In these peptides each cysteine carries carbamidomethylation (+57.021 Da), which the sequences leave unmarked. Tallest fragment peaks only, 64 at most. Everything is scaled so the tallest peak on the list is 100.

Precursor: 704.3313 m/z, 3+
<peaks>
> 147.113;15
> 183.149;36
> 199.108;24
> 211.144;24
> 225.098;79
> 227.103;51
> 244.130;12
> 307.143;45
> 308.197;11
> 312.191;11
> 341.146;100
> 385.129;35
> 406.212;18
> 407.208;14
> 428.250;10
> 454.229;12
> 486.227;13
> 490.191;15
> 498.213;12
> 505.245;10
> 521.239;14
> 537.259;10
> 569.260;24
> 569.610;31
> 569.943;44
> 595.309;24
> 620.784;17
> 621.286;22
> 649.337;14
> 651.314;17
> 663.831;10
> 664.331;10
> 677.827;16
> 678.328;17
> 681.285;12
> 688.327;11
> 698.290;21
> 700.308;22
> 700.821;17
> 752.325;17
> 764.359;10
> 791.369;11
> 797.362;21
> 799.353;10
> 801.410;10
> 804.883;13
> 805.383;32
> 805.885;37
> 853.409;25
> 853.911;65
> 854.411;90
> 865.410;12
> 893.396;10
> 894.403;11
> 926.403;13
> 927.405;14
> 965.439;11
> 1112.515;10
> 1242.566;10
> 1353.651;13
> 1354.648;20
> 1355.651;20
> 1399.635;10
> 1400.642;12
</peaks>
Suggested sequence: IPELQENM[+15.9949]FQLATEM[+15.9949]ER
Confidence in the match: strong, 90%
Mods: oxidation on M8 and oxidation on M15; Formula: C89H143N23O32S2; Theoretical neutral mass: 2109.9711 Da; Error: +0.5 ppm; Explained intensity: 17%; Backbone bonds with an ion: 4 of 16; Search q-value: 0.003; Protein: Similar to vacuolar protein sorting 24 homolog (Esi_0083_0037, D7G7G8); Protein positions: 121-137; Taxon: Ectocarpus siliculosus; Measured neutral mass: 2109.972 Da; Residues whose order the peaks leave open: I1-P2, E3-Q10, T13-R17
Peaks accounted for: y5^2 (341.146), a2 (183.149), b2 (211.144), y6 (752.325), y7 (865.410), y5 (681.285), a3 (312.191), y6-CH4SO (688.327), y7-CH4SO (801.410)
Another precursor seems to contribute: SHCIAEVEKDAIPENLPPLTADFAEDKDVCK, charge 5, m/z 703.14; its peaks: y1 (147.113), b2 (225.098), y2 (307.143), b3 (385.129), y3 (406.212), b4 (498.213), y4 (521.239), y5 (649.337), b6 (698.290), y6 (764.359), b7 (797.362), b8 (926.403), b12 (1353.651)

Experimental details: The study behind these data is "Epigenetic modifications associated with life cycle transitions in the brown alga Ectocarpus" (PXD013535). Sample species: Ectocarpus siliculosus. Protease used: trypsin. The instrument in this experiment was Q Exactive HF-X; ions were fragmented by HCD.